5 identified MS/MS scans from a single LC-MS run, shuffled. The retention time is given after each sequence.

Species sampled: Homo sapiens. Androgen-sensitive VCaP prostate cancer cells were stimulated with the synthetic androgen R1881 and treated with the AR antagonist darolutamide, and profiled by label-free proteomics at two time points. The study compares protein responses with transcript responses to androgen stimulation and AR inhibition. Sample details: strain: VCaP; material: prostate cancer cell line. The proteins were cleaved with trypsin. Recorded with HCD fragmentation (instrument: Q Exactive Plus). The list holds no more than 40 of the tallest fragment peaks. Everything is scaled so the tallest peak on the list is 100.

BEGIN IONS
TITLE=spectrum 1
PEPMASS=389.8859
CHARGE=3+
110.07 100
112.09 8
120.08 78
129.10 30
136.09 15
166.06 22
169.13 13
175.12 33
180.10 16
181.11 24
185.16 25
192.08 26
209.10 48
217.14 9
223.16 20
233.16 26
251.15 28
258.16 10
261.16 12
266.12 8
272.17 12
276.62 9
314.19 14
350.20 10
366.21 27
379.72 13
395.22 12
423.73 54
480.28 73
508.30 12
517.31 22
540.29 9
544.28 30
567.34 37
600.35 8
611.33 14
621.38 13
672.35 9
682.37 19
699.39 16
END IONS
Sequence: AHLFAAERPR
Probability: 99%
Next best: none
Assigned peaks:
| m/z | ion |
|---|---|
| 110.07 | H immonium |
| 120.08 | F immonium |
| 480.28 | y8^2 |
| 423.73 | y7^2 |
| 209.10 | b2 |
| 175.12 | y1 |
| 251.15 | int HL |
| 366.21 | y9^3 |
| 233.16 | int LF-28 |
| 181.11 | a2 |
| 223.16 | int HL-28 |
| 682.37 | y6-17 |
| 699.39 | y6 |
| 611.33 | b6 |
| 261.16 | int LF |
| 272.17 | y2 |
| 350.20 | y6^2 |
| 540.29 | b5 |
| 112.09 | R-17 immonium |
Recorded at 29.2 min

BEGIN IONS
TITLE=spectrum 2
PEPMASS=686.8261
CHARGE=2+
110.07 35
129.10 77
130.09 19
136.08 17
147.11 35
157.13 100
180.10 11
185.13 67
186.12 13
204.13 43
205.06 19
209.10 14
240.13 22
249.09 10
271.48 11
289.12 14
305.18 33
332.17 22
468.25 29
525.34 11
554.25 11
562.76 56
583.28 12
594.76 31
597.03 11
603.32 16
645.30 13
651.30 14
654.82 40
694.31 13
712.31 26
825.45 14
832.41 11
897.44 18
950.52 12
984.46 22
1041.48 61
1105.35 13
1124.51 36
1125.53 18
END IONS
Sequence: AIM(+15.99)GSGKEDYTGK
Probability: 99%
Next best: none
Assigned peaks:
| m/z | ion |
|---|---|
| 157.13 | a2 |
| 129.10 | y1-18 |
| 185.13 | b2 |
| 1041.48 | y10 |
| 562.76 | y11-64^2 |
| 204.13 | y2 |
| 654.82 | prec-64^2 |
| 147.11 | y1 |
| 305.18 | y3 |
| 594.76 | y11^2 |
| 468.25 | y4 |
| 712.31 | y6 |
| 332.17 | b3 |
| 984.46 | y9 |
| 130.09 | y1-17 |
| 205.06 | int M(+15.99)G |
| 897.44 | y8 |
| 136.08 | Y immonium |
| 651.30 | y12^2 |
| 186.12 | y2-18 |
| 694.31 | y6-18 |
| 583.28 | y5 |
Recorded at 21.8 min

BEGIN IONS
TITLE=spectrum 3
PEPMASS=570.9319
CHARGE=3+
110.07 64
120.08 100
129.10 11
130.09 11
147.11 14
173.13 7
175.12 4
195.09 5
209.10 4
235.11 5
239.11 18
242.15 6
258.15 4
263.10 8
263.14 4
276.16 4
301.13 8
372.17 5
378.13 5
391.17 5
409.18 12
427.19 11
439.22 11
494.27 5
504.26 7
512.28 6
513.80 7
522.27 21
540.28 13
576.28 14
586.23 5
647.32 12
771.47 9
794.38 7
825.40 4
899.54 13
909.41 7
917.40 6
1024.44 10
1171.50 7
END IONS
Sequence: HTTSIFDDFAHYEK
Probability: 99%
Next best: none
Assigned peaks:
| m/z | ion |
|---|---|
| 120.08 | F immonium |
| 110.07 | H immonium |
| 522.27 | b5-18 |
| 239.11 | b2 |
| 147.11 | y1 |
| 576.28 | y4 |
| 540.28 | b5 |
| 409.18 | b4-18 |
| 647.32 | y5 |
| 427.19 | b4 |
| 130.09 | y1-17 |
| 439.22 | y3 |
| 129.10 | y1-18 |
| 1024.44 | y8 |
| 301.13 | int HY |
| 263.10 | int FD |
| 794.38 | y6 |
| 909.41 | y7 |
| 1171.50 | y9 |
| 917.40 | b8 |
| 512.28 | a5 |
| 378.13 | int FDD |
| 235.11 | int FD-28 |
| 372.17 | int AHY |
| 209.10 | int AH |
| 276.16 | y2 |
| 258.15 | y2-18 |
Recorded at 64.8 min

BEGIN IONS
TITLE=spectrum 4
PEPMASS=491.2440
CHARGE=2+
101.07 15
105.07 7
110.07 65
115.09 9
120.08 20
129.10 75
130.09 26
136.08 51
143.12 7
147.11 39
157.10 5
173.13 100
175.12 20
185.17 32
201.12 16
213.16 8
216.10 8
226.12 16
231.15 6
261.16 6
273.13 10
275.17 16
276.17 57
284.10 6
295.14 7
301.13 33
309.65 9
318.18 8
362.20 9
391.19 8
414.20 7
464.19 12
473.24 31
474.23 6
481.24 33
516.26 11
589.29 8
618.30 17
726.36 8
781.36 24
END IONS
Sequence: SIYHYGNK
Probability: 99%
Next best: none
Assigned peaks:
| m/z | ion |
|---|---|
| 173.13 | a2 |
| 129.10 | y1-18 |
| 110.07 | H immonium |
| 136.08 | Y immonium |
| 147.11 | y1 |
| 481.24 | y4 |
| 301.13 | int YH |
| 130.09 | y1-17 |
| 781.36 | y6 |
| 618.30 | y5 |
| 201.12 | b2 |
| 464.19 | int YHY |
| 273.13 | int YH-28 |
| 309.65 | y5^2 |
| 318.18 | y3 |
| 391.19 | y6^2 |
| 261.16 | y2 |
Recorded at 26.3 min

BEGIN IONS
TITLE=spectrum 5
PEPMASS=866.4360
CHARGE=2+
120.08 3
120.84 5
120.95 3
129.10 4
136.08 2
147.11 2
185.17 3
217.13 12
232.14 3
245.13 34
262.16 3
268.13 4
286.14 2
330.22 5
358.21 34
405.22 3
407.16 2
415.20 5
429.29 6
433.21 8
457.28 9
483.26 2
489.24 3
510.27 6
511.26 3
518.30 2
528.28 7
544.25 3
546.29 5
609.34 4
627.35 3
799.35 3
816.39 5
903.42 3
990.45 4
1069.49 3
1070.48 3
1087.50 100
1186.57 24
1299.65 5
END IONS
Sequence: STPFIVPSSPTEQEGR
Probability: 99%
Next best: none
Assigned peaks:
| m/z | ion |
|---|---|
| 1087.50 | y10 |
| 358.21 | int PFI |
| 245.13 | int PF |
| 1186.57 | y11 |
| 217.13 | int PF-28 |
| 457.28 | int PFIV |
| 433.21 | b4 |
| 528.28 | b5-18 |
| 415.20 | b4-18 |
| 1299.65 | y12 |
| 816.39 | y7 |
| 546.29 | b5 |
| 268.13 | b3-18 |
| 990.45 | y9 |
| 1070.48 | y10-17 |
| 627.35 | b6-18 |
| 232.14 | y2 |
| 120.08 | F immonium |
| 405.22 | a4 |
| 1069.49 | y10-18 |
| 489.24 | y4 |
| 903.42 | y8 |
| 544.25 | y10^2 |
| 518.30 | a5 |
| 286.14 | b3 |
Recorded at 57.7 min